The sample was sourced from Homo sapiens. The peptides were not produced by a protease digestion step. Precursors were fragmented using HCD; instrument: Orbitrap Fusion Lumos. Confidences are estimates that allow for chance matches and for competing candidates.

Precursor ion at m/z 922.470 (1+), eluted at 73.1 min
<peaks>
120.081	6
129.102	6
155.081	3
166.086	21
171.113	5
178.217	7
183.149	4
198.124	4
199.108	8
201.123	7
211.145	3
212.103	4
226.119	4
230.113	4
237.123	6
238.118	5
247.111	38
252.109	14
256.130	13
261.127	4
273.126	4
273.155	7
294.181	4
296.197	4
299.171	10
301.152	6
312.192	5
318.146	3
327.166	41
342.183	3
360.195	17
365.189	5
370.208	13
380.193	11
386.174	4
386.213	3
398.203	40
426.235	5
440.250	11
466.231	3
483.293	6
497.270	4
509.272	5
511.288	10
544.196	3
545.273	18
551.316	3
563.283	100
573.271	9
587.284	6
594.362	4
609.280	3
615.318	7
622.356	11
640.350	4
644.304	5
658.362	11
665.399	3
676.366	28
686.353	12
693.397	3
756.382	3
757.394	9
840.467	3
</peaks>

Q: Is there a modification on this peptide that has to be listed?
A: Reportable modification: yes; oxidation on M2.

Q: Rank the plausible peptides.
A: VM[Oxidation]LPTGAAF - 99%

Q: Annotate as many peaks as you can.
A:
* 563.283 = y6
* 327.166 = internal PTGA
* 398.203 = internal PTGAA
* 247.111 = b2
* 676.366 = y7
* 166.086 = y1
* 545.273 = y6-18
* 360.195 = b3
* 256.130 = internal PTG
* 686.353 = b7
* 622.356 = b7-64
* 658.362 = y7-18
* 757.394 = b8
* 199.108 = internal PT
* 615.318 = b6
* 237.123 = y2
* 120.081 = Imm-F
* 301.152 = internal TGAA
* 238.118 = internal PTG-18
* 171.113 = internal PT-28
* 312.192 = internal LPT
* 296.197 = b3-64
* 183.149 = internal LP-28
* 230.113 = internal TGA
* 212.103 = internal TGA-18
* 261.127 = internal M[Oxidation]L
* 294.181 = internal LPT-18
* 466.231 = y5
* 693.397 = b8-64
* 211.145 = internal LP
* 551.316 = b6-64